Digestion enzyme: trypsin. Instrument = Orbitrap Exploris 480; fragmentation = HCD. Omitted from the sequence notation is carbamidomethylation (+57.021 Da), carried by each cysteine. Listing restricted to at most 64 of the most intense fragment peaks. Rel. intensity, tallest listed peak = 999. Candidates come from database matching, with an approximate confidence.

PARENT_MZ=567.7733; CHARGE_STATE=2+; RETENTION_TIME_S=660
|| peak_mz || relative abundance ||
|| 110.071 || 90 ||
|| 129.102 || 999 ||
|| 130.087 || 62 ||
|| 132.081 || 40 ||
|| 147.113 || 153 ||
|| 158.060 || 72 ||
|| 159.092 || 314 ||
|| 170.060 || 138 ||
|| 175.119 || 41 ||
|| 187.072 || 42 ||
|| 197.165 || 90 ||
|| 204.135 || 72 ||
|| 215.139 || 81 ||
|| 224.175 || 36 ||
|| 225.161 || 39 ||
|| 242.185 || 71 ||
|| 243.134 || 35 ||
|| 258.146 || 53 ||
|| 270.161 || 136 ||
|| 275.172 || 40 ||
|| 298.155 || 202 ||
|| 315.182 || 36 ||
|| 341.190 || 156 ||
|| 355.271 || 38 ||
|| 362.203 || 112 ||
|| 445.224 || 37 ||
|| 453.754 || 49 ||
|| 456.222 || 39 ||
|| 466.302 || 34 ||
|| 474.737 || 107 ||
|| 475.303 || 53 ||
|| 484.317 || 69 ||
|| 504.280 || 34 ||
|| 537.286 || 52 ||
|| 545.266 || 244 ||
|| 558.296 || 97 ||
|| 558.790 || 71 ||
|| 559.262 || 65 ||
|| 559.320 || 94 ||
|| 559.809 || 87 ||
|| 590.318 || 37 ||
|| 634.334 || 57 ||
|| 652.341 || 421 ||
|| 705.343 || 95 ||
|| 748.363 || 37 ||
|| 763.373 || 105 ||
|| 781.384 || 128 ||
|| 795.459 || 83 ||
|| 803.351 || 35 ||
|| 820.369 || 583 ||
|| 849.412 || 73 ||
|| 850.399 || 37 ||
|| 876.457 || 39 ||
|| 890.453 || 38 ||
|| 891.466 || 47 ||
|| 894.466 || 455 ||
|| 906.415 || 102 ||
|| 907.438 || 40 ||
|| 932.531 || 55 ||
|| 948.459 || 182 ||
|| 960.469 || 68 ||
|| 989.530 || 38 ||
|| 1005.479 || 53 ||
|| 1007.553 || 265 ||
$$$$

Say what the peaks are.
147.113 (y1 +K) | 275.172 (y2 +Q) | 362.203 (y3 +S) | 590.318 (y5 +DI) | 705.343 (y6 +D) | 820.369 (y7 +D) | 948.459 (y8 +K) | 474.737 (y8^2+) | 315.182 (b2 +WK) | 129.102 (y1-18) | 130.087 (y1-17) | 258.146 (y2-17) | 298.155 (b2-17) | 559.262 (prec-17^2+) | 159.092 (Imm-W)

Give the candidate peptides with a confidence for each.
WKDDDISQK, near certain
Another precursor seems to contribute: KLLEPVDHGK (2+, m/z 568.33): 204.135 (y2) | 242.185 (b2) | 355.271 (b3) | 456.222 (y4) | 652.341 (y6) | 781.384 (y7) | 795.459 (b7) | 894.466 (y8) | 1007.553 (y9)